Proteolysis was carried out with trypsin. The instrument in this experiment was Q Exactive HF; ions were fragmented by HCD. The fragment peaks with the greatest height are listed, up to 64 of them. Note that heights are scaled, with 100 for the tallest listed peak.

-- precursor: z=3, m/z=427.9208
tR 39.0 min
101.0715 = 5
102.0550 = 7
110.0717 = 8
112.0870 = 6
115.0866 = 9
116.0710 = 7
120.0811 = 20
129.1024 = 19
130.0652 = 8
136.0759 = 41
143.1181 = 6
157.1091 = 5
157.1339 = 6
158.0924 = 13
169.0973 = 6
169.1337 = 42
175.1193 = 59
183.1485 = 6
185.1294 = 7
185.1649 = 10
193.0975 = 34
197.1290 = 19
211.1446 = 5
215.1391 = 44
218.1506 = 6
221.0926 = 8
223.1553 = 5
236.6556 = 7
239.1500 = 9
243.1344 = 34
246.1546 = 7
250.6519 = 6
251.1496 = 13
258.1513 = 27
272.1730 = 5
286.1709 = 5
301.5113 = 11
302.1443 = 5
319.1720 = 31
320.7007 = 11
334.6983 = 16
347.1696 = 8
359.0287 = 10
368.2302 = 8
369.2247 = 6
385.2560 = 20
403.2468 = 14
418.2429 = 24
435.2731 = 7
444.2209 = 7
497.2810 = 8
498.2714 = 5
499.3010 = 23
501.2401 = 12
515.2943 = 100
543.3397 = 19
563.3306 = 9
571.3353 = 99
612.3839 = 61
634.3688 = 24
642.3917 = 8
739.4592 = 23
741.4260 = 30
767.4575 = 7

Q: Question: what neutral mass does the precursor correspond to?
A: 1280.741 Da, from (m/z − 1.00728) × 3.

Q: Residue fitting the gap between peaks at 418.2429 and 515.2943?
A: Here the gap is 97.0514, a match for proline (P) with its residue mass of 97.0528.

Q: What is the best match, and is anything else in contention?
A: VRFPAPVPVGSR
How sure: near certain, 99%
Other candidates: none

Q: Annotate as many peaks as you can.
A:
515.2943 y5
571.3353 b5
175.1193 y1
319.1720 y3
258.1513 y5^2+
418.2429 y4
739.4592 a7
120.0811 b2-NH3^2+
543.3397 a5
334.6983 b6^2+
403.2468 b3
158.0924 y1-NH3
239.1500 b2-NH3
497.2810 y5-H2O
767.4575 b7
112.0870 immonium R-NH3
250.6519 b4^2+
157.1091 y1-H2O
286.1709 b5^2+
498.2714 y5-NH3
302.1443 y3-NH3

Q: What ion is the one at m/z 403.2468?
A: What appears at m/z 403.2468 is b3, namely the first 3 residues (VRF), charge 1+.

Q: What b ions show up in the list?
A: b3, b4, b5, b6 and b7.

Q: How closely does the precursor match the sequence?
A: The mass error is +4.1 ppm, as the calculated m/z is 427.9191.

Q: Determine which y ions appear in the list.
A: y1, y3, y4 and y5.